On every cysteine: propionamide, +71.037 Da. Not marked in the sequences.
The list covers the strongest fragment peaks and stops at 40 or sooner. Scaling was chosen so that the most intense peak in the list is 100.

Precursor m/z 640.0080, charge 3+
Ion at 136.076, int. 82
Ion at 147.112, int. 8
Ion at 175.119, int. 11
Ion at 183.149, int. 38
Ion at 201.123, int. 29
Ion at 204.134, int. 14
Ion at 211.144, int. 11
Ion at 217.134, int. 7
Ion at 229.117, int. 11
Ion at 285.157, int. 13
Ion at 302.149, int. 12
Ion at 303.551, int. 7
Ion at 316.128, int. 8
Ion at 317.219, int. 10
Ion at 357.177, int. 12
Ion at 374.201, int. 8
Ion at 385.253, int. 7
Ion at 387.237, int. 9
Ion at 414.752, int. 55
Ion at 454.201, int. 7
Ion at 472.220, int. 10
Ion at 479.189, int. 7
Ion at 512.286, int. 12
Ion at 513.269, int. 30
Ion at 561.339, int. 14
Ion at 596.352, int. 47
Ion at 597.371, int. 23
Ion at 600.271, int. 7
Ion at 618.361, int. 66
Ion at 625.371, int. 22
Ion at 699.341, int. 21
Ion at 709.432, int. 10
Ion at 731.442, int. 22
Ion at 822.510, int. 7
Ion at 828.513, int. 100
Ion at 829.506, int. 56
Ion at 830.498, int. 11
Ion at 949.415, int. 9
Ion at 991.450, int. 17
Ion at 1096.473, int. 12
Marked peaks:
y1: 147.112
y2: 204.134
y3: 317.219
y5: 561.339
y6: 618.361
y7: 731.442
y8++: 414.752
b2: 229.117
b3: 357.177
b4: 513.269
b5: 699.341
b7: 991.450
a2: 201.123
internal PL-CO: 183.149
internal PL: 211.144
internal QK[Formyl]: 285.157
internal GPF: 302.149
internal WE: 316.128
internal K[Formyl]WE: 472.220
internal WEY: 479.189
internal PLGPF: 512.286
internal PLGPFL: 625.371
immonium Y: 136.076
Sequence: DIQK[Formyl]WEYVPLGPFLGK (85%) or something unlisted (15%)
Modified residues: formylation on K4
Molecular formula: C93H136N20O24
Calculated monoisotopic mass: 1917.0036 Da
Precursor error: -0.8 ppm
Explained intensity: 61%
Bond coverage: 12 of 15
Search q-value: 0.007
Precursor neutral mass: 1917.002 Da
Residues the ladder does not order: D1-I2, E6-Y7, P12-F13

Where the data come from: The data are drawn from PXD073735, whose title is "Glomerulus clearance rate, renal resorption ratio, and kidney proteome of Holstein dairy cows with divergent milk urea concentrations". The sample was sourced from Bos taurus. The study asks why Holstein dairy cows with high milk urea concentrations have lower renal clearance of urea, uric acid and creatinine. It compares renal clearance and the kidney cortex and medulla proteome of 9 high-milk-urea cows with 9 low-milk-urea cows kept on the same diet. Sample details: strain: German Holstein; material: kidney cortex and medulla; medium: total mixed ration, 15% crude protein. Proteins were digested with trypsin. Instrument | Q Exactive HF.